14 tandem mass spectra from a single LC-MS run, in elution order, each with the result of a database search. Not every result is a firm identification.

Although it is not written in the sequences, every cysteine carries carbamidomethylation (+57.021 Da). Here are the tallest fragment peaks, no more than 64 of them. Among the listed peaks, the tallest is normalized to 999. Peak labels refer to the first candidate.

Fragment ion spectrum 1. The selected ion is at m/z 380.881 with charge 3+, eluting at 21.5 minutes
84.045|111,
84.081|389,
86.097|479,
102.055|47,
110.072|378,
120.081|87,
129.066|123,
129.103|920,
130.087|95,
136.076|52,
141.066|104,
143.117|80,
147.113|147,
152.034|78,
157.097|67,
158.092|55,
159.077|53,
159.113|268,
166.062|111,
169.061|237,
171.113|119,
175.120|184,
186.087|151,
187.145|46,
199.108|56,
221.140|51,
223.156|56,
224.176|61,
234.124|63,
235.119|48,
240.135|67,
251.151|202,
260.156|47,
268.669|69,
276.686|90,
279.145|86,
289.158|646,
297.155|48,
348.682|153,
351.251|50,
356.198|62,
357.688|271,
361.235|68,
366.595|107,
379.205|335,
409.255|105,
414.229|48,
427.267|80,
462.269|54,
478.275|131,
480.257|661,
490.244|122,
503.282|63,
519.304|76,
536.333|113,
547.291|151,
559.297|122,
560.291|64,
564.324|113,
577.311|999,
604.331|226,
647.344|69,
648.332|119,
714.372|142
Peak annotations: [(175.12, "y1"), (379.21, "y3"), (480.26, "y4"), (577.31, "y5"), (289.16, "y5 2+"), (714.37, "y6"), (357.69, "y6 2+"), (414.23, "y7 2+"), (478.28, "y8 2+"), (186.09, "b2"), (427.27, "b4"), (564.32, "b5"), (559.30, "y5-H2O"), (348.68, "y6-H2O 2+"), (169.06, "b2-NH3"), (297.16, "b3-NH3"), (409.26, "b4-H2O"), (158.09, "a2"), (536.33, "a5"), (141.07, "TG-H2O internal"), (159.08, "TG internal"), (171.11, "PT-CO internal"), (199.11, "PT internal"), (223.16, "IH-CO internal"), (235.12, "HP internal"), (251.15, "IH internal"), (84.05, "imm Q-NH3"), (84.08, "imm K-NH3"), (86.10, "imm L/I"), (110.07, "imm H"), (120.08, "imm F")]
Peptide candidates:
1. GQKIHPTGFR (99%)
Monoisotopic mass: 1139.6200 Da

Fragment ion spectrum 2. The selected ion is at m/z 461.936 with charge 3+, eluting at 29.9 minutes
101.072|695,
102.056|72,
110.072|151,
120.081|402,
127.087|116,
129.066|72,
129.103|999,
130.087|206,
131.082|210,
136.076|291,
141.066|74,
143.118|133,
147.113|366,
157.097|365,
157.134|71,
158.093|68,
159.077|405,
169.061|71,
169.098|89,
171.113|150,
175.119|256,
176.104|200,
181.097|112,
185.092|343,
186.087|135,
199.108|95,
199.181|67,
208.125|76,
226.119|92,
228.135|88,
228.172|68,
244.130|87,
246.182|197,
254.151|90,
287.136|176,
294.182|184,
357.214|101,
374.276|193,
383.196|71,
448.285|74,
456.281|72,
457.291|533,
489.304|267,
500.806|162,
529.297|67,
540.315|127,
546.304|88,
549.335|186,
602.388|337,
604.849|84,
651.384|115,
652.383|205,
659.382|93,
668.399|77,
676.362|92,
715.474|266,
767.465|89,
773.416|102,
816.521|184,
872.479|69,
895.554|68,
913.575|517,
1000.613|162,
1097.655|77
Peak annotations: [(147.11, "y1"), (246.18, "y2"), (374.28, "y3"), (489.30, "y4"), (602.39, "y5"), (715.47, "y6"), (816.52, "y7"), (913.58, "y8"), (457.29, "y8 2+"), (1000.61, "y9"), (500.81, "y9 2+"), (1097.66, "y10"), (549.34, "y10 2+"), (159.08, "b2"), (287.14, "b3"), (129.10, "y1-H2O"), (130.09, "y1-NH3"), (228.17, "y2-H2O"), (448.29, "y8-H2O 2+"), (604.85, "y11-NH3 2+"), (141.07, "b2-H2O"), (131.08, "a2"), (157.10, "PS-CO internal"), (158.09, "GQ-CO internal"), (171.11, "PT-CO internal"), (181.10, "PT-H2O internal"), (185.09, "PS internal"), (186.09, "GQ internal"), (199.11, "PT internal"), (226.12, "QP internal"), (244.13, "DK internal"), (357.21, "LDK internal"), (383.20, "PSPT internal"), (456.28, "LDKV internal"), (668.40, "PTLLDK internal"), (101.07, "imm Q")]
Peptide candidates:
1. TGQPSPTLLDKVK (99%)
Monoisotopic mass: 1382.7769 Da

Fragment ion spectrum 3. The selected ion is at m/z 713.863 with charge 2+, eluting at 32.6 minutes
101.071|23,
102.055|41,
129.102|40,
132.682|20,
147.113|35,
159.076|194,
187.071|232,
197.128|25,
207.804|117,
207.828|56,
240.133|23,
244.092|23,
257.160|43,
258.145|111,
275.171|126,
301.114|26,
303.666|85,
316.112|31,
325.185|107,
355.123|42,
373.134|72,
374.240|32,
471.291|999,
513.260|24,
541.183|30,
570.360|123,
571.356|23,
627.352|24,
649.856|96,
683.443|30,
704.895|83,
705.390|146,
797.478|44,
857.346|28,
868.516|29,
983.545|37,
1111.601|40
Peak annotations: [(147.11, "y1"), (275.17, "y2"), (374.24, "y3"), (471.29, "y4"), (570.36, "y5"), (683.44, "y6"), (797.48, "y7"), (868.52, "y8"), (983.55, "y9"), (1111.60, "y11"), (187.07, "b2"), (316.11, "b3"), (373.13, "b4"), (129.10, "y1-H2O"), (257.16, "y2-H2O"), (258.15, "y2-NH3"), (355.12, "b4-H2O"), (541.18, "b6-H2O"), (159.08, "a2"), (197.13, "VP internal"), (244.09, "GAD internal"), (301.11, "DAN internal"), (325.19, "PVQ internal"), (101.07, "imm Q"), (102.06, "imm E")]
Peptide candidates:
1. DAEGADANLVPVQK (99%)
Monoisotopic mass: 1425.7100 Da

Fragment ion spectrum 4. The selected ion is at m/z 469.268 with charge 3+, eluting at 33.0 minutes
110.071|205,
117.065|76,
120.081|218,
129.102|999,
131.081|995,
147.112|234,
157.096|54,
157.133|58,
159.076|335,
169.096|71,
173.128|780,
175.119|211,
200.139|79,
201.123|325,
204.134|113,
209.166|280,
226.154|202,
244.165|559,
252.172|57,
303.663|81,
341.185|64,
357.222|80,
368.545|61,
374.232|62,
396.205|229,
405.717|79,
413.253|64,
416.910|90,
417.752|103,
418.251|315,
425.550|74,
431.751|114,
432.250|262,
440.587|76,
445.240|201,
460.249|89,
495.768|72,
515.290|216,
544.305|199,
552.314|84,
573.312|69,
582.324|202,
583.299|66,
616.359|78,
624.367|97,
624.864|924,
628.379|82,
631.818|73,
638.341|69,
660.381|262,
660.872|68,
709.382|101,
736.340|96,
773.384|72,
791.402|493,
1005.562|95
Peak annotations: [(147.11, "y1"), (244.17, "y2"), (445.24, "y4"), (544.31, "y5"), (341.19, "y6 2+"), (624.37, "y11 2+"), (159.08, "b2"), (515.29, "b5"), (628.38, "b6"), (431.75, "b8 2+"), (129.10, "y1-H2O"), (226.15, "y2-H2O"), (573.31, "b11-NH3 2+"), (131.08, "a2"), (357.22, "SIR internal"), (110.07, "imm H")]
Peptide candidates:
1. SASIRIPHVSNPK (99%)
Monoisotopic mass: 1404.7837 Da

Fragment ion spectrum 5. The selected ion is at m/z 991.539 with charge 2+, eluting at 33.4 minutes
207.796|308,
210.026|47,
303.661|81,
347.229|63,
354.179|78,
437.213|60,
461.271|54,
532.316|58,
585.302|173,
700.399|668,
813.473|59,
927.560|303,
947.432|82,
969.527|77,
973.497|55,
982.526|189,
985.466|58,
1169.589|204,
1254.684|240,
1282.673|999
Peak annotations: [(347.23, "y3"), (461.27, "y4"), (532.32, "y5"), (700.40, "y7"), (813.47, "y8"), (985.47, "b10"), (1169.59, "b12"), (585.30, "b12 2+"), (1282.67, "b13"), (1254.68, "a13"), (982.53, "precursor-H2O 2+"), (354.18, "PAAN internal")]
Peptide candidates:
1. TGRNPTTGAEIAIPAANTVK (90%)
Monoisotopic mass: 1981.0593 Da

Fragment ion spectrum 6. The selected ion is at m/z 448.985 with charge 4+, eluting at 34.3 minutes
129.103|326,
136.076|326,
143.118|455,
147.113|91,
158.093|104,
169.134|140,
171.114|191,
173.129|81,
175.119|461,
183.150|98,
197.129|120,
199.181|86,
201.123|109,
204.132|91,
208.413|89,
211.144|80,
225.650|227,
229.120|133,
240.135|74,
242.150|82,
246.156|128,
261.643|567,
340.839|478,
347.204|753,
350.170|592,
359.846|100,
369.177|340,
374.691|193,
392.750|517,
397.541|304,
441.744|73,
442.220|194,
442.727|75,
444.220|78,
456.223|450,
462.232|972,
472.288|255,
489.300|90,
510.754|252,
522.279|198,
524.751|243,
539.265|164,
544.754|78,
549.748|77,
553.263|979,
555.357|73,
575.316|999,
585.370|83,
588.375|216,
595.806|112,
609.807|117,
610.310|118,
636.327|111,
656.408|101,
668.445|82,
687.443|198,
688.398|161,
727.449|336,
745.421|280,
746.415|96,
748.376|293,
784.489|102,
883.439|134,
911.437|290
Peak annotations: [(175.12, "y1"), (246.16, "y2"), (347.20, "y3"), (462.23, "y4"), (575.32, "y5"), (688.40, "y6"), (745.42, "y7"), (441.74, "y8 2+"), (636.33, "y11 2+"), (204.13, "b3 2+"), (522.28, "b4"), (261.64, "b4 2+"), (748.38, "b6"), (374.69, "b6 2+"), (911.44, "b7"), (456.22, "b7 2+"), (524.75, "b8 2+"), (350.17, "b8 3+"), (553.26, "b9 2+"), (369.18, "b9 3+"), (609.81, "b10 2+"), (158.09, "y1-NH3"), (444.22, "y4-H2O"), (544.75, "b9-NH3 2+"), (883.44, "a7"), (201.12, "LD-CO internal"), (229.12, "LD internal"), (136.08, "imm Y"), (610.31, "b10 2+ isotope")]
Peptide candidates:
1. HLRDPEYHGLLDTAR (99%)
Monoisotopic mass: 1791.9016 Da
Another precursor seems to contribute: AVAALPSLR (2+, m/z 449.28): b2 171.11, b3 242.15, y4 472.29, y5 585.37, y6 656.41, y7 727.45

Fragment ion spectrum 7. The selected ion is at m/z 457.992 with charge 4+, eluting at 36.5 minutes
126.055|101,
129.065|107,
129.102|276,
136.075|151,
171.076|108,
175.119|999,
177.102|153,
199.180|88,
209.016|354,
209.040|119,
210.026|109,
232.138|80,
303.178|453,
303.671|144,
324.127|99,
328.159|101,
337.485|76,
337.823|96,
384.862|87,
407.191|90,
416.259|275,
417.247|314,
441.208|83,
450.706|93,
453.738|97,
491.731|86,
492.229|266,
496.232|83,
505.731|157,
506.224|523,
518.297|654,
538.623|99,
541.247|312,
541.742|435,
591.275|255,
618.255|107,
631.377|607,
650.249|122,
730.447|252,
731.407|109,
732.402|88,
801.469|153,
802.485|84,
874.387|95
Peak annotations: [(175.12, "y1"), (417.25, "y3"), (518.30, "y4"), (631.38, "y5"), (730.45, "y6"), (538.62, "y15 3+"), (874.39, "b9-NH3"), (505.73, "b10-H2O 2+"), (506.22, "b10-NH3 2+"), (541.25, "b11-H2O 2+"), (541.74, "b11-NH3 2+"), (591.28, "b12-NH3 2+"), (453.74, "precursor-NH3 4+"), (136.08, "imm Y")]
Peptide candidates:
1. QSGGRGQYGHAVITLER (90%)
Monoisotopic mass: 1827.9340 Da
From protein: Elongation factor G (fusA, A0A0J5VT33)
Location: 506-522

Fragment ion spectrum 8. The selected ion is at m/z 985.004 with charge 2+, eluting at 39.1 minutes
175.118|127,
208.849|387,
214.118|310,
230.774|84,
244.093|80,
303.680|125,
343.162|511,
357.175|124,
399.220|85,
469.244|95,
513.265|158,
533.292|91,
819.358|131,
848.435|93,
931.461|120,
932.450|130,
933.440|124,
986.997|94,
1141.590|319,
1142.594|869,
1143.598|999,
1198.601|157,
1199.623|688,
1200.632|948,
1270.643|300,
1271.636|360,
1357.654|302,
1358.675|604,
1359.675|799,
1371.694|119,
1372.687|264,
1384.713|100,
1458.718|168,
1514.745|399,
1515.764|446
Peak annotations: [(175.12, "y1"), (931.46, "y8"), (1141.59, "y10"), (1270.64, "y11"), (1357.65, "y12"), (214.12, "b2"), (343.16, "b3"), (513.27, "b5"), (357.18, "NEL internal"), (399.22, "ELGV internal"), (1271.64, "y11 isotope")]
Peptide candidates:
1. VNELGVSEPILQQQGSDR (90%)
Monoisotopic mass: 1967.9912 Da

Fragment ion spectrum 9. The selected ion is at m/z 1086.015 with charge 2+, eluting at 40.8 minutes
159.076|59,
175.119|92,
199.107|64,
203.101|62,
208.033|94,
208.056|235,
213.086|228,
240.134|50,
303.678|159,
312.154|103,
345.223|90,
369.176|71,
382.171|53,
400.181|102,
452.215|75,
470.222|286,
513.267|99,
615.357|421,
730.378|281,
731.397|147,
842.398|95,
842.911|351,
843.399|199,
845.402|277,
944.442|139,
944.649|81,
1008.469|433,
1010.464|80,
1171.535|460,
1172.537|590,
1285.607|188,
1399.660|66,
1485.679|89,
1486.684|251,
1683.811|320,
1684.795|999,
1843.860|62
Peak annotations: [(175.12, "y1"), (345.22, "y3"), (615.36, "y6"), (730.38, "y7"), (845.40, "y8"), (1008.47, "y9"), (1171.54, "y10"), (1485.68, "y13"), (1683.81, "y15"), (842.40, "y15 2+"), (213.09, "b2-H2O"), (312.15, "b3-H2O"), (369.18, "b4-H2O"), (470.22, "b5-H2O"), (203.10, "a2"), (159.08, "GT internal"), (199.11, "TP internal"), (400.18, "PTSN internal"), (513.27, "PTSNL internal"), (1172.54, "y10 isotope")]
Peptide candidates:
1. ETVGTPTSNLYYDDGNVGIR (90%)
Monoisotopic mass: 2170.0178 Da
From protein: Uncharacterized protein (WL73_27920, A0A119M6G8)
Location: 451-470

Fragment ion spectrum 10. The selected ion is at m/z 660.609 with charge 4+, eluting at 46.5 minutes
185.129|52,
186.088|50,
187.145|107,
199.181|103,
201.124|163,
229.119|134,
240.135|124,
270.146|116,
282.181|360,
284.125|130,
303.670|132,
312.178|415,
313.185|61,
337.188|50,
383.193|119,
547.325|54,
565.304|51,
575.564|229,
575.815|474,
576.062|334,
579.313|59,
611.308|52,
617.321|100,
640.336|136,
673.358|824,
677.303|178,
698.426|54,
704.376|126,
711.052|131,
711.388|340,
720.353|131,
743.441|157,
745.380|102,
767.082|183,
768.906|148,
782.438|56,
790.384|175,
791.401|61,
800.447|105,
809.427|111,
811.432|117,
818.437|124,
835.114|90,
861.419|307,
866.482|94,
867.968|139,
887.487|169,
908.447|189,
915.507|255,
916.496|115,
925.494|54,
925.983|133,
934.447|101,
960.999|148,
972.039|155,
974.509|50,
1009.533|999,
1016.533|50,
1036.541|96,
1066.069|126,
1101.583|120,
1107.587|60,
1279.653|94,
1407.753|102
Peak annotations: [(617.32, "y5"), (745.38, "y6"), (908.45, "y7"), (1036.54, "y8"), (1107.59, "y9"), (1279.65, "y11"), (640.34, "y11 2+"), (1407.75, "y12"), (704.38, "y12 2+"), (768.91, "y13 2+"), (818.44, "y14 2+"), (867.97, "y15 2+"), (925.49, "y16 2+"), (961.00, "y17 2+"), (1009.53, "y18 2+"), (673.36, "y18 3+"), (1066.07, "y19 2+"), (711.05, "y19 3+"), (1101.58, "y20 2+"), (767.08, "y21 3+"), (270.15, "b3"), (866.48, "b18 2+"), (809.43, "y14-H2O 2+"), (916.50, "y16-H2O 2+"), (185.13, "AL internal"), (201.12, "VE-CO internal"), (229.12, "VE internal"), (240.14, "APA internal"), (282.18, "PAL internal"), (284.13, "PAD internal"), (337.19, "APAP internal"), (383.19, "PADV internal"), (547.33, "PAPALP internal")]
Peptide candidates:
1. TAPAPALPADVVEKTAAKYQEALER (99%)
Monoisotopic mass: 2638.3966 Da

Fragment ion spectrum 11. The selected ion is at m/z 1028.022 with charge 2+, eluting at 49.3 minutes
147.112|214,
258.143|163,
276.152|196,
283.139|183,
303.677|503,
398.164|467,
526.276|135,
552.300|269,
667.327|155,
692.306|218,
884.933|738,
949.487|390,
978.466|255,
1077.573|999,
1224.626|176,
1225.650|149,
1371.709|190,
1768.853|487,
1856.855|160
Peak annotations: [(147.11, "y1"), (276.15, "y2"), (552.30, "y4"), (667.33, "y5"), (1077.57, "y9"), (1224.63, "y10"), (1371.71, "y11"), (1768.85, "y15"), (884.93, "y15 2+"), (978.47, "b9"), (258.14, "y2-H2O"), (283.14, "PGQ internal"), (398.16, "PGQD internal")]
Peptide candidates:
1. SAKPGQDFFPLTVDYLEK (45%)
2. SAKPGQDFFPLTVDYIEK (45%)
Mass alone cannot separate the I and L versions.

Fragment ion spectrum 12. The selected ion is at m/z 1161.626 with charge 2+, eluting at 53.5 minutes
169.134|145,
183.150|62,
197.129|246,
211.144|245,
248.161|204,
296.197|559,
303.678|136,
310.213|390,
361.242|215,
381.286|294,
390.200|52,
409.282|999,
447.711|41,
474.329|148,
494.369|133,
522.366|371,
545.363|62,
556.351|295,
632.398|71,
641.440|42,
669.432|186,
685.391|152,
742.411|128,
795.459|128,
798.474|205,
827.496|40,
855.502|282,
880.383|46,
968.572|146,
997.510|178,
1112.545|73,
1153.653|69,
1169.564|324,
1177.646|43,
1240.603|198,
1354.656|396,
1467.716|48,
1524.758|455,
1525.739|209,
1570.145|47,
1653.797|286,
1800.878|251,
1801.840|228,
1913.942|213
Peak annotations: [(248.16, "y2"), (361.24, "y3"), (474.33, "y4"), (545.36, "y5"), (632.40, "y6"), (795.46, "y7"), (997.51, "y9"), (1112.55, "y10"), (1169.56, "y11"), (1240.60, "y12"), (1354.66, "y13"), (1467.72, "y14"), (1524.76, "y15"), (1653.80, "y16"), (1800.88, "y17"), (1913.94, "y18"), (211.14, "b2"), (310.21, "b3"), (409.28, "b4"), (522.37, "b5"), (669.43, "b6"), (798.47, "b7"), (855.50, "b8"), (968.57, "b9"), (1153.65, "b11"), (183.15, "a2"), (381.29, "a4"), (494.37, "a5"), (641.44, "a6"), (827.50, "a8"), (169.13, "PV-CO internal"), (197.13, "PV internal"), (296.20, "PVV internal"), (390.20, "LFE internal"), (556.35, "PVVLF internal"), (685.39, "PVVLFE internal")]
Peptide candidates:
1. IPVVLFEGINAGDSDYSAIITK (90%)
Monoisotopic mass: 2321.2155 Da

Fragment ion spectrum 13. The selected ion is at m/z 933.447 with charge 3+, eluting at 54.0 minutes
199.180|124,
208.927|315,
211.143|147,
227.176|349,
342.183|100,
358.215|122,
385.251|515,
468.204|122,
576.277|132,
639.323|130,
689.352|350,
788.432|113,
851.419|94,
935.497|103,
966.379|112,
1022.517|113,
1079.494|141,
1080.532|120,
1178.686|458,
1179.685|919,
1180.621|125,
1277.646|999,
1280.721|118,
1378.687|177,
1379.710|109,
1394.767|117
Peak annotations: [(576.28, "y5"), (689.35, "y6"), (788.43, "y7"), (935.50, "y8"), (1022.52, "y9"), (1277.65, "y12"), (639.32, "y12 2+"), (1378.69, "y13"), (966.38, "b8"), (851.42, "y16-H2O 2+"), (468.20, "b4-H2O"), (342.18, "PLM internal")]
Peptide candidates:
1. EQEVYMGELPLMTPTGSFVINGTER (45%)
2. EQEVYMGEIPLMTPTGSFVINGTER (45%)
Mass alone cannot separate the I and L versions.

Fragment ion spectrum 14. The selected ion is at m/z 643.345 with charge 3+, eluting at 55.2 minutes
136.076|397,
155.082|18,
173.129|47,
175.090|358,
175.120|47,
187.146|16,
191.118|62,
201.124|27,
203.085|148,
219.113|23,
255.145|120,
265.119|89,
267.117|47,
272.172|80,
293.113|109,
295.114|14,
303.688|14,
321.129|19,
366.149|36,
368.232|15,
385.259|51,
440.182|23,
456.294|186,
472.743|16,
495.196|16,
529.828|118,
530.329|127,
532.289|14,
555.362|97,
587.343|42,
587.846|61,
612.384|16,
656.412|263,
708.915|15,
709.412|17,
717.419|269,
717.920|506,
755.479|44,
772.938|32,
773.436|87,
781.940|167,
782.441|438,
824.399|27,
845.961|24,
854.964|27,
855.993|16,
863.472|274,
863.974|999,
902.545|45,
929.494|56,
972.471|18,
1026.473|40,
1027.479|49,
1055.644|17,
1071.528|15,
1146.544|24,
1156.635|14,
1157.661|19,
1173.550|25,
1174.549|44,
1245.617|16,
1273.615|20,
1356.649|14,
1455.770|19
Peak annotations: [(175.12, "y1"), (272.17, "y2"), (385.26, "y3"), (456.29, "y4"), (555.36, "y5"), (656.41, "y6"), (755.48, "y7"), (902.55, "y8"), (529.83, "y9 2+"), (587.34, "y10 2+"), (717.42, "y12 2+"), (781.94, "y13 2+"), (863.47, "y14 2+"), (203.09, "b2"), (366.15, "b3"), (495.20, "b4"), (1026.47, "b8"), (1173.55, "b9"), (255.15, "y2-NH3"), (368.23, "y3-NH3"), (772.94, "y13-H2O 2+"), (854.96, "y14-NH3 2+"), (175.09, "a2"), (173.13, "VT-CO internal"), (201.12, "VT internal"), (265.12, "YE-CO internal"), (267.12, "MY-CO internal"), (293.11, "YE internal"), (295.11, "MY internal"), (440.18, "YEF internal"), (532.29, "FLDR internal"), (136.08, "imm Y"), (530.33, "y9 2+ isotope"), (587.85, "y10 2+ isotope"), (1027.48, "b8 isotope")]
Peptide candidates:
1. AMYEFLDRFVTVALPR (99%)
Monoisotopic mass: 1927.0026 Da

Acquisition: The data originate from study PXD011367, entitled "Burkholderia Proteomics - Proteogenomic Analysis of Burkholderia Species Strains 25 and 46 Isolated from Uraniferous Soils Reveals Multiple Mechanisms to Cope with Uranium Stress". The sample originates from Burkholderia sp. H5.7(2011). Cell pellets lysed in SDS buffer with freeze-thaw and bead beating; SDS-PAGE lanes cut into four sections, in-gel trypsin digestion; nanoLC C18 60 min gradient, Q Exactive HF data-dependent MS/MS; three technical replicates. The sample: strain: SRS-46; genome: SAMN08567954; material: cells; treatment: uranyl nitrate; dose: 1000 µM uranium; time: 1 day; medium: 4 M medium with 0.04% yeast extract. Proteins were digested with trypsin.